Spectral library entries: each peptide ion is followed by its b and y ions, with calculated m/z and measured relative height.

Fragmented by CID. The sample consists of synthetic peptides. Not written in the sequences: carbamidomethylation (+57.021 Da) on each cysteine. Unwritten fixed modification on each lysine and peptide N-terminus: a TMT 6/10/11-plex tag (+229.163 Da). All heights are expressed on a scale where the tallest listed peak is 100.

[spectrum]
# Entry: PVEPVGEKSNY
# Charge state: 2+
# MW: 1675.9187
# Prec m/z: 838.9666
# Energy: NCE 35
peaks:
(1350.7102, 3%) "y10"
(1251.6418, 12%) "y9"
(1122.5992, 63%) "y8"
(1025.5465, 3%) "y7"
(937.5192, 10%) "b7"
(926.4781, 15%) "y6"
(869.4566, 3%) "y5"
(808.4766, 21%) "b6"
(751.4551, 11%) "b5"
(748.4297, 100%) "b10²⁺"
(740.4140, 25%) "y4"
(691.4082, 12%) "b9²⁺"
(675.8588, 2%) "y10²⁺"
(652.3867, 3%) "b4"
(647.8922, 12%) "b8²⁺"
(561.8033, 2%) "y8²⁺"
(555.3340, 49%) "b3"
(426.2914, 17%) "b2"

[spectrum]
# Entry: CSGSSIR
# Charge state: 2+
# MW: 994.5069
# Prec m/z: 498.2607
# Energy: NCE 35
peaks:
(821.4025, 67%) "b6"
(708.3184, 100%) "b5"
(621.2864, 42%) "b4"
(606.3206, 33%) "y6"
(534.2543, 28%) "b3"
(519.2885, 25%) "y5"
(477.2329, 97%) "b2"
(462.2671, 69%) "y4"
(390.2009, 33%) "b1"
(375.2350, 11%) "y3"
(303.6639, 10%) "y6²⁺"
(288.2030, 12%) "y2"
(260.1479, 1%) "y5²⁺"
(231.6372, 6%) "y4²⁺"
(175.1190, 54%) "y1"

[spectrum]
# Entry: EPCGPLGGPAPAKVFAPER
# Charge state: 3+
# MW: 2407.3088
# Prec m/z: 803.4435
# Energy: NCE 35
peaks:
(1525.8688, 3%) "y13"
(1468.8474, 2%) "y12"
(1411.8259, 3%) "y11"
(1243.7361, 15%) "y9"
(1165.5873, 7%) "b10"
(1146.6832, 1%) "y8"
(1117.6058, 22%) "b18²⁺"
(1075.6461, 2%) "y7"
(1025.5590, 100%) "y18²⁺"
(1004.5582, 19%) "b16²⁺"
(997.4974, 10%) "b8"
(977.0325, 3%) "y17²⁺"
(969.0396, 8%) "b15²⁺"
(940.4760, 6%) "b7"
(897.0172, 12%) "y16²⁺"
(895.5054, 8%) "b14²⁺"
(883.4545, 6%) "b6"
(868.5065, 9%) "y15²⁺"
(845.9712, 11%) "b13²⁺"
(819.9801, 1%) "y14²⁺"
(770.3704, 1%) "b5"
(763.4380, 14%) "y13²⁺"
(734.9273, 11%) "y12²⁺"
(718.3882, 5%) "y6"
(706.4166, 13%) "y11²⁺"
(673.3177, 10%) "b4"
(657.8902, 1%) "y10²⁺"
(622.3716, 26%) "y9²⁺"
(619.3198, 5%) "y5"
(616.2962, 5%) "b3"
(538.3267, 1%) "y7²⁺"
(472.2514, 4%) "y4"
(456.2656, 1%) "b2"
(401.2143, 5%) "y3"
(359.2128, 23%) "b1"

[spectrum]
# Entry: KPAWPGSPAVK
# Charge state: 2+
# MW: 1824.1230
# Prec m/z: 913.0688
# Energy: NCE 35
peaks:
(1449.8618, 11%) "b10"
(1350.7935, 5%) "b9"
(1238.7095, 89%) "y10"
(1182.7035, 13%) "b7"
(1141.6567, 2%) "y9"
(1095.6715, 3%) "b6"
(1070.6196, 11%) "y8"
(941.5973, 39%) "b4"
(884.5403, 83%) "y7"
(787.4875, 5%) "y6"
(755.5180, 19%) "b3"
(730.4661, 6%) "y5"
(725.4346, 5%) "b10²⁺"
(684.4809, 2%) "b2"
(675.9003, 6%) "b9²⁺"
(643.4340, 31%) "y4"
(591.8554, 2%) "b7²⁺"
(587.4281, 100%) "b1"
(546.3813, 1%) "y3"
(475.3441, 7%) "y2"
(376.2757, 19%) "y1"

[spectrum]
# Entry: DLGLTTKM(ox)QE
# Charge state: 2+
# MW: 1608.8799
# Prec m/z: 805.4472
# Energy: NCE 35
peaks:
(731.9207, 100%) "b9²⁺"
(667.8914, 50%) "b8²⁺"
(628.3867, 50%) "b4"
(594.3737, 100%) "b7²⁺"
(458.2812, 50%) "b2"
(345.1971, 100%) "b1"

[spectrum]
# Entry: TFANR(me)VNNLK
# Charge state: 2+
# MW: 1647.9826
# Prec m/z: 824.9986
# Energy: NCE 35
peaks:
(1318.7793, 4%) "y9"
(1273.7214, 9%) "b9"
(1171.7108, 1%) "y8"
(1160.6373, 6%) "b8"
(1100.6737, 2%) "y7"
(1046.5945, 5%) "b7"
(986.6309, 1%) "y6"
(932.5515, 3%) "b6"
(833.4831, 3%) "b5"
(816.5141, 100%) "y5"
(717.4457, 8%) "y4"
(663.3663, 4%) "b4"
(659.8933, 4%) "y9²⁺"
(637.3644, 6%) "b9²⁺"
(603.4027, 6%) "y3"
(586.3591, 2%) "y8²⁺"
(580.8223, 3%) "b8²⁺"
(550.8405, 2%) "y7²⁺"
(549.3234, 3%) "b3"
(523.8008, 2%) "b7²⁺"
(489.3598, 7%) "y2"
(478.2863, 6%) "b2"
(376.2757, 10%) "y1"
(331.2179, 5%) "b1"

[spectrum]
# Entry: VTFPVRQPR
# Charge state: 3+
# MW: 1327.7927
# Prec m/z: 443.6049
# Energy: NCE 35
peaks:
(1000.5687, 1%) "y8"
(773.4759, 6%) "b5"
(752.4526, 2%) "y6"
(655.3998, 5%) "y5"
(577.3547, 100%) "b3"
(556.3314, 4%) "y4"
(529.3214, 23%) "b7²⁺"
(500.7880, 34%) "y8²⁺"
(465.2921, 37%) "b6²⁺"
(450.2641, 3%) "y7²⁺"
(430.2863, 62%) "b2"
(400.2303, 21%) "y3"
(376.7299, 6%) "y6²⁺"
(329.2386, 11%) "b1"
(328.2036, 3%) "y5²⁺"
(278.6693, 2%) "y4²⁺"
(272.1717, 15%) "y2"
(175.1190, 11%) "y1"

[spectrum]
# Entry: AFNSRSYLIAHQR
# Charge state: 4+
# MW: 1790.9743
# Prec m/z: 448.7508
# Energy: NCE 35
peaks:
(676.8798, 29%) "b10²⁺"
(641.3613, 49%) "b9²⁺"
(624.3576, 4%) "y5"
(584.8193, 100%) "b8²⁺"
(572.3227, 2%) "y9²⁺"
(562.3187, 2%) "b3"
(539.9615, 3%) "b12³⁺"
(528.2772, 32%) "b7²⁺"
(511.2736, 31%) "y4"
(497.2753, 5%) "b11³⁺"
(494.2722, 3%) "y8²⁺"
(440.2365, 27%) "y3"
(410.8949, 1%) "y10³⁺"
(403.2296, 2%) "b5²⁺"
(369.2245, 1%) "y6²⁺"
(312.6824, 3%) "y5²⁺"
(303.1775, 11%) "y2"
(301.2073, 2%) "b1"
(256.1404, 8%) "y4²⁺"
(220.6219, 8%) "y3²⁺"
(208.7907, 1%) "y5³⁺"
(175.1190, 2%) "y1"

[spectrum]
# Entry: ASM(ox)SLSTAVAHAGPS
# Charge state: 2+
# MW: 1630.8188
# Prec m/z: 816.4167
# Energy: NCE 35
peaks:
(1429.7307, 1%) "b13"
(1331.6260, 2%) "y14"
(1301.6721, 5%) "b11"
(1164.6132, 36%) "b10"
(1097.5586, 1%) "y12"
(1093.5760, 22%) "b9"
(1010.5266, 2%) "y11"
(994.5077, 7%) "b8"
(923.4705, 4%) "b7"
(897.4424, 4%) "y10"
(822.4229, 1%) "b6"
(763.8954, 42%) "b14²⁺"
(735.3909, 7%) "b5"
(715.3690, 100%) "b13²⁺"
(709.3628, 3%) "y8"
(686.8583, 90%) "b12²⁺"
(666.3167, 2%) "y14²⁺"
(651.3397, 58%) "b11²⁺"
(638.3256, 6%) "y7"
(622.8006, 2%) "y13²⁺"
(622.3068, 4%) "b4"
(549.2829, 3%) "y12²⁺"
(539.2573, 9%) "y6"
(535.2748, 2%) "b3"
(468.2201, 10%) "y5"
(388.2393, 2%) "b2"
(331.1612, 2%) "y4"
(301.2073, 4%) "b1"

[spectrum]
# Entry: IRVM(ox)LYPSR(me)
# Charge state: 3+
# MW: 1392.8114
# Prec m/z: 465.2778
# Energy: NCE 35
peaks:
(1021.6066, 2%) "b6"
(895.4706, 2%) "y7"
(796.4022, 2%) "y6"
(649.3668, 32%) "y5"
(603.3493, 65%) "b8²⁺"
(598.4238, 2%) "b3"
(559.8333, 5%) "b7²⁺"
(536.2827, 41%) "y4"
(526.2895, 2%) "y8²⁺"
(511.3069, 24%) "b6²⁺"
(499.3554, 1%) "b2"
(448.2390, 3%) "y7²⁺"
(429.7753, 23%) "b5²⁺"
(373.2194, 100%) "y3"
(343.2543, 4%) "b1"
(325.1870, 2%) "y5²⁺"
(299.7155, 4%) "b3²⁺"
(276.1666, 2%) "y2"
(268.6450, 5%) "y4²⁺"
(250.1813, 14%) "b2²⁺"
(189.1346, 38%) "y1"
(187.1133, 6%) "y3²⁺"

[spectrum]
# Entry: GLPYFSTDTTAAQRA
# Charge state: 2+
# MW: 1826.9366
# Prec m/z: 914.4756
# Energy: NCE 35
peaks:
(1582.7950, 2%) "b13"
(1541.7594, 4%) "y14"
(1454.7365, 6%) "b12"
(1428.6754, 100%) "y13"
(1383.6993, 6%) "b11"
(1331.6227, 5%) "y12"
(1312.6622, 4%) "b10"
(1211.6146, 5%) "b9"
(1168.5593, 19%) "y11"
(1110.5669, 69%) "b8"
(1021.4909, 21%) "y10"
(995.5400, 5%) "b7"
(934.4589, 7%) "y9"
(894.4922, 8%) "b6"
(869.9517, 43%) "b14²⁺"
(833.4112, 17%) "y8"
(807.4603, 18%) "b5"
(771.3834, 5%) "y14²⁺"
(718.3842, 87%) "y7"
(714.8413, 3%) "y13²⁺"
(666.3149, 1%) "y12²⁺"
(660.3918, 18%) "b4"
(617.3365, 7%) "y6"
(584.7833, 2%) "y11²⁺"
(516.2889, 5%) "y5"
(497.3285, 2%) "b3"
(467.7331, 1%) "y9²⁺"
(445.2518, 4%) "y4"
(400.2757, 41%) "b2"
(374.2146, 1%) "y3"
(287.1917, 13%) "b1"

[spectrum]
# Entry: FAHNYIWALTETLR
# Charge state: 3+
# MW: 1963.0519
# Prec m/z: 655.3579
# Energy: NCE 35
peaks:
(1265.6888, 2%) "y10"
(1102.6255, 19%) "y9"
(989.5414, 72%) "y8"
(975.5250, 8%) "b6"
(862.4409, 4%) "b5"
(838.9354, 4%) "b12²⁺"
(803.4622, 39%) "y7"
(788.4115, 4%) "b11²⁺"
(732.4250, 37%) "y6"
(723.8902, 10%) "b10²⁺"
(699.3776, 4%) "b4"
(690.3695, 1%) "y11²⁺"
(673.3664, 10%) "b9²⁺"
(633.3481, 5%) "y10²⁺"
(619.3409, 32%) "y5"
(616.8243, 53%) "b8²⁺"
(585.3347, 13%) "b3"
(581.3058, 44%) "b7²⁺"
(551.8164, 2%) "y9²⁺"
(518.2933, 12%) "y4"
(495.2744, 4%) "y8²⁺"
(488.2661, 73%) "b6²⁺"
(448.2757, 5%) "b2"
(431.7241, 100%) "b5²⁺"
(389.2507, 4%) "y3"
(350.1924, 59%) "b4²⁺"
(293.1710, 8%) "b3²⁺"
(288.2030, 2%) "y2"